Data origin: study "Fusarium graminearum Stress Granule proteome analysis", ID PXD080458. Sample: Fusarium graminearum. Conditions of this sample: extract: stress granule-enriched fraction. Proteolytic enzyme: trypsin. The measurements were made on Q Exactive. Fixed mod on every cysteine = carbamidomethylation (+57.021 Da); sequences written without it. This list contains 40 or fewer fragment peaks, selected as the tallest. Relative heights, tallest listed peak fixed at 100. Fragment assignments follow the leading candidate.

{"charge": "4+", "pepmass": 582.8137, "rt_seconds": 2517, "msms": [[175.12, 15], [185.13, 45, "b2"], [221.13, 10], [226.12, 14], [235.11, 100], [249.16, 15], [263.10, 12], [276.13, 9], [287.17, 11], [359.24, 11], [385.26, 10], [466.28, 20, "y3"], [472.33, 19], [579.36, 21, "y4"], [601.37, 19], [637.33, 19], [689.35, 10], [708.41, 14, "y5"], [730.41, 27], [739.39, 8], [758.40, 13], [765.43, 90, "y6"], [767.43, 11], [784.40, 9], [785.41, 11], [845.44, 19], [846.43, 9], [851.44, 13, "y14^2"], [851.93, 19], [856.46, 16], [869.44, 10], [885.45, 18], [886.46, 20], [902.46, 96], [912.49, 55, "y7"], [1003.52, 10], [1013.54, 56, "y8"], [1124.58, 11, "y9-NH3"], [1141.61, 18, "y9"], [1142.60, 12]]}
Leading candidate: LAASGVKPQSTFQTFGEIYRK
Posterior probability: 90%
Monoisotopic mass: 2327.2274 Da | Explained intensity: 37% | Organism: Gibberella zeae | Measured neutral mass: 2327.226 Da | Order not shown by the fragments: L1-A2, A3-K7, P8-F12, Y19-K21
Likely interfering peptide: DFGDEELLAR, charge 2, m/z 582.78; its peaks: y1 175.12, b2 263.10, y3 359.24, y4 472.33, y5 601.37, y6 730.41, y7 845.44, y8 902.46